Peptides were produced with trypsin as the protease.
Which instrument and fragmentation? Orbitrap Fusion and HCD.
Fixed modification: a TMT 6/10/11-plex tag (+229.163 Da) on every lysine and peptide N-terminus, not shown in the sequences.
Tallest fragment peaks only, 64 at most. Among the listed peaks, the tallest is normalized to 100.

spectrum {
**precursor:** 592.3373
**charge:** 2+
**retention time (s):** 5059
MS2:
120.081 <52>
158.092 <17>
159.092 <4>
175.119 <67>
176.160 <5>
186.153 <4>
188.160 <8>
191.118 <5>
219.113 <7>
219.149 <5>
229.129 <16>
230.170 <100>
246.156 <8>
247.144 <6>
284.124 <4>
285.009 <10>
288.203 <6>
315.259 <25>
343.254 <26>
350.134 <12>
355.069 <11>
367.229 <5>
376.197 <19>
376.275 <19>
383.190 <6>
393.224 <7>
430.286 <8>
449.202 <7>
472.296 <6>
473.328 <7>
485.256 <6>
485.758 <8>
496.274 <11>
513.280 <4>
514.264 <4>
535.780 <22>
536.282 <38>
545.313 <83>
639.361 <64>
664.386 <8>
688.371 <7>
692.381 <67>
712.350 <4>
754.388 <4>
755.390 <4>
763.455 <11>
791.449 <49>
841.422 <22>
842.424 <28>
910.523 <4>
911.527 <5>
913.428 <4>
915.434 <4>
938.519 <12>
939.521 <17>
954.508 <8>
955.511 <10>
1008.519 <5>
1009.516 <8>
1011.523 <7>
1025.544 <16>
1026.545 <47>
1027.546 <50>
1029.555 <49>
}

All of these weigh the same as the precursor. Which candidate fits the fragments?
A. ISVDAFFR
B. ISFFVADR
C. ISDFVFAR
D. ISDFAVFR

ISDFVFAR, labeled C.

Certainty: high
Peak assignments: whole tag = 230.17 | b3+ = 545.31 | b4+ = 692.38 | y1+ = 175.12 | y5+ = 639.36 | immonium F = 120.08 | b5+ = 791.45 | b1+ = 343.25 | a1+ = 315.26 | y7+ = 841.42 | y3-NH3+ = 376.20 | y1-NH3+ = 158.09 | y2-NH3+ = 229.13 | b6+ = 938.52 | SDF internal = 350.13 | a5+ = 763.46 | b2+ = 430.29 | y2+ = 246.16 | a4+ = 664.39 | y3+ = 393.22 | FA internal = 219.11 | SDFV internal = 449.20 | FV internal = 247.14 | FA-CO internal = 191.12 | FV-CO internal = 219.15 | y6+ = 754.39 | a6+ = 910.52